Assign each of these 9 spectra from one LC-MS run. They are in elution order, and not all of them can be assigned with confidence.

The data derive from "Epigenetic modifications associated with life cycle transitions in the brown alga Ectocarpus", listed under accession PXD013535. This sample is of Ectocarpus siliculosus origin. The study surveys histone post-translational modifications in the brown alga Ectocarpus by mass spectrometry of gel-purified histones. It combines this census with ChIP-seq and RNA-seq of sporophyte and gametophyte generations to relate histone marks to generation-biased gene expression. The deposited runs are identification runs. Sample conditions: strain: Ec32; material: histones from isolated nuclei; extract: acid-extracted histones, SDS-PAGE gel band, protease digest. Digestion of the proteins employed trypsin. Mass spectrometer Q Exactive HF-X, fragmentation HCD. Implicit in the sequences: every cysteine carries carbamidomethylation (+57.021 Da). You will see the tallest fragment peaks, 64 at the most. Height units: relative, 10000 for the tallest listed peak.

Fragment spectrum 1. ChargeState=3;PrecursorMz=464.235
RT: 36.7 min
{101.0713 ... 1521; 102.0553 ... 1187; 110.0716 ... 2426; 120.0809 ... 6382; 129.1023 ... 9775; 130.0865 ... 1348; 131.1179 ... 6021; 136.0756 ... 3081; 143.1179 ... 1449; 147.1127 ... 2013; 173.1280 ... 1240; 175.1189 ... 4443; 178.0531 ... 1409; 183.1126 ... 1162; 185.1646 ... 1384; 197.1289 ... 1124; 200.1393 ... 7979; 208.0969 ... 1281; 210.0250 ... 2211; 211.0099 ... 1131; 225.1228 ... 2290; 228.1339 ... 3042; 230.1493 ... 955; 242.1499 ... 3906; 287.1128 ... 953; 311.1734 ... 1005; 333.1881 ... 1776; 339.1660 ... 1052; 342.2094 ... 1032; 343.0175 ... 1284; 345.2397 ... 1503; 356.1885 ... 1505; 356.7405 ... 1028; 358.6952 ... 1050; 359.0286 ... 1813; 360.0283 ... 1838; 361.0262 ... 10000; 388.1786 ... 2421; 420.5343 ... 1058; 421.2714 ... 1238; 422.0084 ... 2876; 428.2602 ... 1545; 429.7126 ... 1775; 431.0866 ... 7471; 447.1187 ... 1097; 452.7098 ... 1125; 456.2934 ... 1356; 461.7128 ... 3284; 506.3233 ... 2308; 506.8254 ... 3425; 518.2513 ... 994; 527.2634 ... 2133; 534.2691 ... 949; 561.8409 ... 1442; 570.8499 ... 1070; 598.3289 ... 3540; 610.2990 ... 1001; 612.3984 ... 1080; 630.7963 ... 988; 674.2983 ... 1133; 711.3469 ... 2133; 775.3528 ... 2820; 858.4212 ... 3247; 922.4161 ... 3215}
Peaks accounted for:
| m/z | ion |
|---|---|
| 175.1189 | y1 +R |
| 333.1881 | y3 +GT |
| 527.2634 | y5 +GH |
| 674.2983 | y6 +M[Oxidation] |
| 775.3528 | y7 +T |
| 388.1786 | y7²⁺ |
| 922.4161 | y8 +F |
| 461.7128 | y8²⁺ |
| 518.2513 | y9²⁺ +I |
| 242.1499 | b2 +LQ |
| 356.1885 | b3 +N |
| 711.3469 | y7-CH4SO |
| 858.4212 | y8-CH4SO |
| 429.7126 | y8-CH4SO²⁺ |
| 452.7098 | y8-H2O²⁺ |
| 630.7963 | y11-NH3²⁺ |
| 225.1228 | b2-NH3 |
| 339.1660 | b3-NH3 |
| 598.3289 | b5-H2O |
| 101.0713 | Imm-Q |
| 110.0716 | Imm-H |
| 120.0809 | Imm-F |
Possible identities:
1. LQNIFTM[Oxidation]GHGTR | 0.99
Chemical formula: C59H95N19O18S
Theoretical neutral mass: 1389.6823 Da
Bond coverage: 8 of 11

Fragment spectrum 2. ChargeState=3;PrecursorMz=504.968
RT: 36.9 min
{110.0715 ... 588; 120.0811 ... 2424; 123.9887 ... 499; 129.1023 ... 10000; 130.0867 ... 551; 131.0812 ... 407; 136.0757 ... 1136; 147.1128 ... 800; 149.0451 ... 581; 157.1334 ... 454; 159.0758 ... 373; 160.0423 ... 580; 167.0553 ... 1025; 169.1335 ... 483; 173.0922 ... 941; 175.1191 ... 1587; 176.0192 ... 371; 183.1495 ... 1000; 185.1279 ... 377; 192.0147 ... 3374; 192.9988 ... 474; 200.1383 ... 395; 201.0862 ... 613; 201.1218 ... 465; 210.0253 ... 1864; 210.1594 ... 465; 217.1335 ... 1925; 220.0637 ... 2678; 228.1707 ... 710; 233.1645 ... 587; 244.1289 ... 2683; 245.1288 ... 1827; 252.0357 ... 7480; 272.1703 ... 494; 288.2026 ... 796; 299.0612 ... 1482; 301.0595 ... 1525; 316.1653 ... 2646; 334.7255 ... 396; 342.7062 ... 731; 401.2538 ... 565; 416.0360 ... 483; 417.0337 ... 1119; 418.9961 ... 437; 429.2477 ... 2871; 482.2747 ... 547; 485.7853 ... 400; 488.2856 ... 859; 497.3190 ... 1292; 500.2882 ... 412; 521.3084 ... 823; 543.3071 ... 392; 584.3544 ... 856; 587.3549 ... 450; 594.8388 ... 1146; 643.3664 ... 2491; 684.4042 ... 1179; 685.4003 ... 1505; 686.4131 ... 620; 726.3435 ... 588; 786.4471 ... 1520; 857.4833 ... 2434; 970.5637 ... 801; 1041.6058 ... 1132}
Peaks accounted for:
| m/z | ion |
|---|---|
| 175.1191 | y1 +R |
| 272.1703 | y2 +P |
| 497.3190 | y4 +PK |
| 584.3544 | y5 +S |
| 685.4003 | y6 +T |
| 786.4471 | y7 +T |
| 857.4833 | y8 +A |
| 429.2477 | y8²⁺ |
| 970.5637 | y9 +I |
| 485.7853 | y9²⁺ |
| 1041.6058 | y10 +A |
| 521.3084 | y10²⁺ |
| 594.8388 | y11²⁺ +F |
| 643.3664 | y12²⁺ +P |
| 228.1707 | b2 +KV |
| 210.1594 | b2-H2O |
| 316.1653 | int PFA |
| 500.2882 | int PFAIA |
| 120.0811 | Imm-F |
Possible identities:
1. KVPFAIATTSPKPR | 0.99
Chemical formula: C70H117N19O18
Theoretical neutral mass: 1511.8824 Da
Bond coverage: 11 of 13

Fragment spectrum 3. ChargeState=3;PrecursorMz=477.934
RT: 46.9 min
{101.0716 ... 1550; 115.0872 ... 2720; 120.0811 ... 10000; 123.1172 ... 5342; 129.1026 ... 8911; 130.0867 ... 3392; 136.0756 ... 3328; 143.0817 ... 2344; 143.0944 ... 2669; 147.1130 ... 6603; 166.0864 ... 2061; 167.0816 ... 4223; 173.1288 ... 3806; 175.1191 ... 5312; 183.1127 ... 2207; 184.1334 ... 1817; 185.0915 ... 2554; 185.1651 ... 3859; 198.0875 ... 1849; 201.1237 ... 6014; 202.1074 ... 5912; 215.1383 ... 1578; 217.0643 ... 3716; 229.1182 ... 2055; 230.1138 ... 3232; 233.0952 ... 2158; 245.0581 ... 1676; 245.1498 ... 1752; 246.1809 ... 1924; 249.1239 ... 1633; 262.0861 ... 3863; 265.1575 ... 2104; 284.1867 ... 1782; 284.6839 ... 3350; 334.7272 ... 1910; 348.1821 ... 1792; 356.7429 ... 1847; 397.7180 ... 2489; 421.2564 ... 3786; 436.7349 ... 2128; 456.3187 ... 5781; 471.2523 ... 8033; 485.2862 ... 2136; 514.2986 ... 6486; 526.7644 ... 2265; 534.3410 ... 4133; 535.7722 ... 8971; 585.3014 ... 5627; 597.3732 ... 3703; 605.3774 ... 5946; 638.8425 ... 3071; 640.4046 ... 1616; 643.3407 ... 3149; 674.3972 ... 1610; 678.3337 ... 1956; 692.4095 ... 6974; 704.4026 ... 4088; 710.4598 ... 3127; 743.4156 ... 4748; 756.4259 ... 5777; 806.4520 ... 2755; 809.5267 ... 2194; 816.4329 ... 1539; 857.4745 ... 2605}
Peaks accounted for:
| m/z | ion |
|---|---|
| 147.1130 | y1 +K |
| 246.1809 | y2 +V |
| 456.3187 | y4 +PL |
| 704.4026 | y6 +TM[Oxidation] |
| 143.0817 | b2 +AA |
| 471.2523 | b5 +TQV |
| 129.1026 | y1-H2O |
| 130.0867 | y1-NH3 |
| 640.4046 | y6-CH4SO |
| 115.0872 | a2 |
| 101.0716 | Imm-Q |
Possible identities:
1. AATQVTGVTM[Oxidation]PLVK | 0.90
Chemical formula: C62H110N16O20S
Theoretical neutral mass: 1430.7803 Da
Bond coverage: 6 of 13

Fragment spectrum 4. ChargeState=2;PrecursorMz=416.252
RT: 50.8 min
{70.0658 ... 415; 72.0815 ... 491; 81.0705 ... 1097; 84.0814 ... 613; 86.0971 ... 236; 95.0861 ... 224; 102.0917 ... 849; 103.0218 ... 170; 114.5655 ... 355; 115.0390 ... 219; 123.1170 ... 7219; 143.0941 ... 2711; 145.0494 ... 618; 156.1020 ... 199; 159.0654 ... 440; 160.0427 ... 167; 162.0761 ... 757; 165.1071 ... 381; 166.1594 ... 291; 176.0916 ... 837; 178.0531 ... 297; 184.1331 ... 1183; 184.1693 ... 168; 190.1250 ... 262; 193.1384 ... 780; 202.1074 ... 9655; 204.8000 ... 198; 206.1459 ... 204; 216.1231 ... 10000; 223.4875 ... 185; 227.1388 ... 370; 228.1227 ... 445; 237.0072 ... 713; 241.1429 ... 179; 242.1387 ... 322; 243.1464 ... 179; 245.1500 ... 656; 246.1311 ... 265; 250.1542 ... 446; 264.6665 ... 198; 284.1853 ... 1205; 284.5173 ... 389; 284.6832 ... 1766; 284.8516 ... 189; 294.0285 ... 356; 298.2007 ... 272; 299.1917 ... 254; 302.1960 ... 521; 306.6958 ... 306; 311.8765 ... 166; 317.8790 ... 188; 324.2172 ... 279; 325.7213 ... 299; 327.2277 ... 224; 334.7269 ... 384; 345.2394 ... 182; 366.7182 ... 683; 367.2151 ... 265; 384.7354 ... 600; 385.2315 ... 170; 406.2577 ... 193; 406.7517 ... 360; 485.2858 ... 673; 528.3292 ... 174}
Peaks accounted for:
| m/z | ion |
|---|---|
| 366.7182 | y6²⁺ |
| 70.0658 | Imm-P |
| 72.0815 | Imm-V |
| 84.0814 | Imm-K-NH3 |
| 86.0971 | Imm-L/I |
Possible identities:
1. VPFEVIK | 0.60

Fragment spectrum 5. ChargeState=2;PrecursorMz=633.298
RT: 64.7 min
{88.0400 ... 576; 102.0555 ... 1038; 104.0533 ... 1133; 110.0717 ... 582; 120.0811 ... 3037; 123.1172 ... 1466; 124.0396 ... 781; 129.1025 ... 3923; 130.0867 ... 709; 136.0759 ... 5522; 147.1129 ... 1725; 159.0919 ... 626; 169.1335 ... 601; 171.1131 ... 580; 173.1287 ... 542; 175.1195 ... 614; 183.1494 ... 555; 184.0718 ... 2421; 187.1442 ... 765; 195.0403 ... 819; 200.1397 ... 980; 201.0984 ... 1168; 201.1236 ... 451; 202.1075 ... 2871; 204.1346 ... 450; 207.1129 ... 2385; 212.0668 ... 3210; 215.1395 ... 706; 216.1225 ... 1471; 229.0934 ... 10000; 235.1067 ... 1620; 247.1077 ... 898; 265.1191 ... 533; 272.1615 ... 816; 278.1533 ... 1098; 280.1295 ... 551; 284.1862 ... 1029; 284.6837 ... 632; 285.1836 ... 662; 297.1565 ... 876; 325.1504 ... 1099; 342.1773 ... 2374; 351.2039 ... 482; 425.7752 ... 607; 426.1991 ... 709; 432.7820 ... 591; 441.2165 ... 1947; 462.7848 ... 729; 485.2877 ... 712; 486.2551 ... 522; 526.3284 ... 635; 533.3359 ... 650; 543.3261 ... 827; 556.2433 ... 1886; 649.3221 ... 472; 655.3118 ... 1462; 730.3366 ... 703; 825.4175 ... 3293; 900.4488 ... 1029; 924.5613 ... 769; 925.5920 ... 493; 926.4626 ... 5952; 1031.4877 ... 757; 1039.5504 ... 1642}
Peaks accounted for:
| m/z | ion |
|---|---|
| 147.1129 | y1 +K |
| 204.1346 | y2 +G |
| 351.2039 | y3 +F |
| 730.3366 | y6 +YDT |
| 900.4488 | y8 +GL |
| 1031.4877 | y9 +M |
| 235.1067 | b2 +YA |
| 129.1025 | y1-H2O |
| 130.0867 | y1-NH3 |
| 825.4175 | y7-H2O |
| 207.1129 | a2 |
| 88.0400 | Imm-D |
| 104.0533 | Imm-M |
| 120.0811 | Imm-F |
| 136.0759 | Imm-Y |
Possible identities:
1. YAMGLYDTFGK | 0.99
Chemical formula: C59H84N12O17S
Theoretical neutral mass: 1264.5798 Da
Bond coverage: 6 of 10

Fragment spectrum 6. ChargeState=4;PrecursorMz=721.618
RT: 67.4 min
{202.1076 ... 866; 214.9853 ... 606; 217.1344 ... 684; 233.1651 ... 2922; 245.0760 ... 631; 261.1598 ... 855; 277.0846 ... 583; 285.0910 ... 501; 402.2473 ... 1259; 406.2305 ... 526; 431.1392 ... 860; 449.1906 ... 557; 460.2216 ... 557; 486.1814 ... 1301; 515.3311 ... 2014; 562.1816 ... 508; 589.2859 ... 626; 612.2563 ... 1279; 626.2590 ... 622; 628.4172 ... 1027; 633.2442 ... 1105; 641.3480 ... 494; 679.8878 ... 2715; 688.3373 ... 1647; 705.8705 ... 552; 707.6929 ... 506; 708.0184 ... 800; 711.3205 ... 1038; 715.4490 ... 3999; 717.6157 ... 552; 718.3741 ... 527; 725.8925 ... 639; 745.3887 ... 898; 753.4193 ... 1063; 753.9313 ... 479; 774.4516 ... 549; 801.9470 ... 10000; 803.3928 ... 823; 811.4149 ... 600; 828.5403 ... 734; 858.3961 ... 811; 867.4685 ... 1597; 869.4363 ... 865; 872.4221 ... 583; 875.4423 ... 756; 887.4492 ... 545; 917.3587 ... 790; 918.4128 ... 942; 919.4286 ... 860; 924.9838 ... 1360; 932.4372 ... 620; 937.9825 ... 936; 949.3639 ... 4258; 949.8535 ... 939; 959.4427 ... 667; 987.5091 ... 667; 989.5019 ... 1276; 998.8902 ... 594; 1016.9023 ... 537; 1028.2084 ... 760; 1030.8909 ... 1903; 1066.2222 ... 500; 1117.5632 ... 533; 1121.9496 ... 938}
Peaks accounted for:
| m/z | ion |
|---|---|
| 774.4516 | y7 |
| 725.8925 | y15²⁺ |
| 887.4492 | y18²⁺ +ADH |
| 937.9825 | y19²⁺ +T |
| 987.5091 | y20²⁺ +V |
| 707.6929 | y21³⁺ +M[Oxidation] |
| 1117.5632 | y22²⁺ +L |
| 745.3887 | y22³⁺ |
| 261.1598 | b2 +FI |
| 233.1651 | a2 |
Possible identities:
1. FIEM[Oxidation]ILM[Oxidation]VTADHGPAVSGAHNTIVTAR | 0.90
Chemical formula: C125H203N35O39S2
Theoretical neutral mass: 2882.4419 Da
Bond coverage: 8 of 26

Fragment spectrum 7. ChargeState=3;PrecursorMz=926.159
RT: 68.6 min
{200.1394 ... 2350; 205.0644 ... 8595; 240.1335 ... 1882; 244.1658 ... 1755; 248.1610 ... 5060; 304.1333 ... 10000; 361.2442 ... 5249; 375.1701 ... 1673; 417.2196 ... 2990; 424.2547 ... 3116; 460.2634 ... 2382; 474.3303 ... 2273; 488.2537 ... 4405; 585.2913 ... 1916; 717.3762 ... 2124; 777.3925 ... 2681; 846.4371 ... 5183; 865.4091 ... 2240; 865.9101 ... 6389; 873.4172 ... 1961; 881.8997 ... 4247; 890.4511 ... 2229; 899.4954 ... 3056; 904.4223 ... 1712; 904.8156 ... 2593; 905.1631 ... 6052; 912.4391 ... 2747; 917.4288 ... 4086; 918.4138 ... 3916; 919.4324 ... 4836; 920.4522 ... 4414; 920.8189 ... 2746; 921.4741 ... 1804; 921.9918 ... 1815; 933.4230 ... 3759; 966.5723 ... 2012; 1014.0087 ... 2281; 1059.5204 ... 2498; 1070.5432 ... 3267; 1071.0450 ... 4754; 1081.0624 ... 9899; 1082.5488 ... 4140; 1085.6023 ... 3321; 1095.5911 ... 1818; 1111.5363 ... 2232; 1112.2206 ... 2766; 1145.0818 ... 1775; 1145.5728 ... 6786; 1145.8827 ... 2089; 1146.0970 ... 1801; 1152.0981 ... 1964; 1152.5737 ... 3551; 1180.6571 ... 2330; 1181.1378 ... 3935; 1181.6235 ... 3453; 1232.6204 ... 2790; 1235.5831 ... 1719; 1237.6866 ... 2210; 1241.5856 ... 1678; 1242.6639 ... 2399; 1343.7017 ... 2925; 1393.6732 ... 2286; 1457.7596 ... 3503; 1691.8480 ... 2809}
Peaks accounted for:
| m/z | ion |
|---|---|
| 248.1610 | y2 +TK |
| 361.2442 | y3 +L |
| 474.3303 | y4 +I |
| 1095.5911 | y9 |
| 1242.6639 | y10 +F |
| 1343.7017 | y11 +T |
| 1457.7596 | y12 +N |
| 1691.8480 | y14 +PH |
| 846.4371 | y14²⁺ |
| 1081.0624 | y19²⁺ |
| 205.0644 | b2 +GM[Oxidation] |
| 304.1333 | b3 +V |
| 417.2196 | b4 +L |
| 488.2537 | b5 +A |
| 1085.6023 | b11 |
| 717.3762 | b14²⁺ +PHN |
| 1014.0087 | b19²⁺ |
| 1070.5432 | b20²⁺ +L |
| 240.1335 | b3-CH4SO |
| 424.2547 | b5-CH4SO |
| 1071.0450 | b20²⁺ M+1 |
Possible identities:
1. GM[Oxidation]VLAKPGTITPHNTFESELYILTK | 0.99
Chemical formula: C126H202N30O38S
Theoretical neutral mass: 2775.4517 Da
Bond coverage: 15 of 24

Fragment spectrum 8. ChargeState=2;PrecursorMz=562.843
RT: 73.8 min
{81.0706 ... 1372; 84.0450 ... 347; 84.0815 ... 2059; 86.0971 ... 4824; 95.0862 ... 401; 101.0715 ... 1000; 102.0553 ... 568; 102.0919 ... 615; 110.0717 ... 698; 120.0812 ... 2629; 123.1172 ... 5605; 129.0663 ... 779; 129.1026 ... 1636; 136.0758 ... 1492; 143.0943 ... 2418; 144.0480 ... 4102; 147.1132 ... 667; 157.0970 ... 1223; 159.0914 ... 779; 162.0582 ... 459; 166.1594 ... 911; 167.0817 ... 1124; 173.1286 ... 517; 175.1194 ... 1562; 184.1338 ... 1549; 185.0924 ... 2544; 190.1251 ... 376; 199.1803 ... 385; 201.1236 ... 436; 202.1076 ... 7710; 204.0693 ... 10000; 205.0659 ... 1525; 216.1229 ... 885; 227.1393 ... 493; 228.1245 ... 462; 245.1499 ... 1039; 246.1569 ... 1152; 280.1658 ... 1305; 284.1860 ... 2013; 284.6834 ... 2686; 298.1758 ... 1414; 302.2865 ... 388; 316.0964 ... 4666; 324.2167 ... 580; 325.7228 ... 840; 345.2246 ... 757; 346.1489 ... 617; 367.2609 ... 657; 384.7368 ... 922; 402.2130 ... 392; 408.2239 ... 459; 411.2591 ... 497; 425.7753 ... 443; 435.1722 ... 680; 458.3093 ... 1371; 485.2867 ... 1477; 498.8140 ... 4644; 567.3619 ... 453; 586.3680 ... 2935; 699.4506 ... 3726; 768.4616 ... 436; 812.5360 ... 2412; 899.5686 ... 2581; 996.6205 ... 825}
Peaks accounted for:
| m/z | ion |
|---|---|
| 175.1194 | y1 +R |
| 246.1569 | y2 +A |
| 345.2246 | y3 +V |
| 458.3093 | y4 +L |
| 586.3680 | y5 +Q |
| 699.4506 | y6 +L |
| 812.5360 | y7 +L |
| 899.5686 | y8 +S |
| 996.6205 | y9 +P |
| 498.8140 | y9²⁺ |
| 129.0663 | b2 +GA |
| 408.2239 | b5-H2O |
| 101.0715 | a2 |
| 280.1658 | int PSL-H2O |
| 298.1758 | int PSL |
| 411.2591 | int PSLL |
| 84.0450 | Imm-Q-NH3 |
| 86.0971 | Imm-L/I |
Possible identities:
1. GAPSLLQLVAR | 0.99
Chemical formula: C50H89N15O14
Theoretical neutral mass: 1123.6713 Da
Bond coverage: 9 of 10

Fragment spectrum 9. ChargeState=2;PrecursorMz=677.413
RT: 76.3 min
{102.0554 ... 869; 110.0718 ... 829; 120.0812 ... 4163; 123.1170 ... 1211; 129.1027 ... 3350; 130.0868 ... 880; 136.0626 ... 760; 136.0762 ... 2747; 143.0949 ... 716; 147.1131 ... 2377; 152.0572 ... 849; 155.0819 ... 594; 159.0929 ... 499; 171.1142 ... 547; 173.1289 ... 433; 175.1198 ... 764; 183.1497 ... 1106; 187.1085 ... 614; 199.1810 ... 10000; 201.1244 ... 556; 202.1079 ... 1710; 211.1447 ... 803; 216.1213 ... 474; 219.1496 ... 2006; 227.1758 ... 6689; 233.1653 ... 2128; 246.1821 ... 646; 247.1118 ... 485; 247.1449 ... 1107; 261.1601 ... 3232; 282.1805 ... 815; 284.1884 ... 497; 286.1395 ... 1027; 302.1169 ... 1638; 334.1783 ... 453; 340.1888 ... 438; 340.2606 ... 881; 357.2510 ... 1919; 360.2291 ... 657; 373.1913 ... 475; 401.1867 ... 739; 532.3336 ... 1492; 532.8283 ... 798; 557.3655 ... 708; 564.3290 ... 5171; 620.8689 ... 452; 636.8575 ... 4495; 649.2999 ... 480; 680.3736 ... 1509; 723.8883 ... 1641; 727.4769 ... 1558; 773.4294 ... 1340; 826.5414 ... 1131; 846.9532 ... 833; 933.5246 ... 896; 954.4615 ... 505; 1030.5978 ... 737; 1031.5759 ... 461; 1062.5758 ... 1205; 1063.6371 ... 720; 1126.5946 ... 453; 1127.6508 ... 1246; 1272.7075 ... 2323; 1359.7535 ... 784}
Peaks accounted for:
| m/z | ion |
|---|---|
| 147.1131 | y1 +K |
| 357.2510 | y3 +PL |
| 557.3655 | y5 +SL |
| 727.4769 | y7 +GI |
| 826.5414 | y8 +V |
| 1030.5978 | y10 +GM[Oxidation] |
| 1127.6508 | y11 +P |
| 564.3290 | y11²⁺ |
| 620.8689 | y12²⁺ +L |
| 227.1758 | b2 +IL |
| 129.1027 | y1-H2O |
| 130.0868 | y1-NH3 |
| 532.3336 | y11-CH4SO²⁺ |
| 199.1810 | a2 |
| 302.1169 | int PGM[Oxidation] |
| 401.1867 | int PGM[Oxidation]V |
Possible identities:
1. ILPGM[Oxidation]VGISLPLK | 0.99
Chemical formula: C63H112N14O16S
Theoretical neutral mass: 1352.8101 Da
Bond coverage: 8 of 12
Likely also present: IIIFVSSPIEDETKTLVK, 3+, precursor 678.06. Ions: y2 246.1821, b3 340.2606, y8 933.5246, y9 1062.5758, y11 1272.7075